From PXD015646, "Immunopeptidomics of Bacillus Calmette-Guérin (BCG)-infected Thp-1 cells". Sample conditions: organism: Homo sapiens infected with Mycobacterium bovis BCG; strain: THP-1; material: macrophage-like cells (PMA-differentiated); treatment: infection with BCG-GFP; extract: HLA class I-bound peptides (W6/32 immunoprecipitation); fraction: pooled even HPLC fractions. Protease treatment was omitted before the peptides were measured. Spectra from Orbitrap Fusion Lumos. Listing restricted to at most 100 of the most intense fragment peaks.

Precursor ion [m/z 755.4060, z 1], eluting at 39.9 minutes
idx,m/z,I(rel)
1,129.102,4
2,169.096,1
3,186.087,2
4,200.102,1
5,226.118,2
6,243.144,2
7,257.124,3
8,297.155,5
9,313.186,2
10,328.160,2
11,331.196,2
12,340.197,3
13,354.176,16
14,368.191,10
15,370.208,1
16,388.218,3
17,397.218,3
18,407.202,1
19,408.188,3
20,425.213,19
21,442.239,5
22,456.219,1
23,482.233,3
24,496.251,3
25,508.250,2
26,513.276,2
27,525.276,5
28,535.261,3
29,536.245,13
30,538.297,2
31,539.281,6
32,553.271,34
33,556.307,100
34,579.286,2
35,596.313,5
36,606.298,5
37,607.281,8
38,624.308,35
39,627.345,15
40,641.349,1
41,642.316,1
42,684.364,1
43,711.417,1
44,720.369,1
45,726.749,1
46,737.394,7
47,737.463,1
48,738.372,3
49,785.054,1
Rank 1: AGAPAGQAL
Est. probability: 99%
Mass error: +1.8 ppm; Share of listed intensity explained: 89%; Backbone bonds with an ion: 8 of 8; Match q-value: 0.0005
Identified fragments: y3 = 331.196 | y4 = 388.218 | y6 = 556.307 | y7 = 627.345 | y8 = 684.364 | b3 = 200.102 | b4 = 297.155 | b5 = 368.191 | b6 = 425.213 | b7 = 553.271 | b8 = 624.308 | y3-H2O = 313.186 | y4-H2O = 370.208 | y6-NH3 = 539.281 | b6-H2O = 407.202 | b7-H2O = 535.261 | b7-NH3 = 536.245 | b8-H2O = 606.298 | b8-NH3 = 607.281 | a5 = 340.197 | a6 = 397.218 | a7 = 525.276 | a8 = 596.313 | prec-H2O = 737.394 | prec-NH3 = 738.372 | int. AP = 169.096 | int. GQ = 186.087 | int. GAP = 226.118 | int. AGQ = 257.124 | int. AGQA = 328.160 | int. PAGQ = 354.176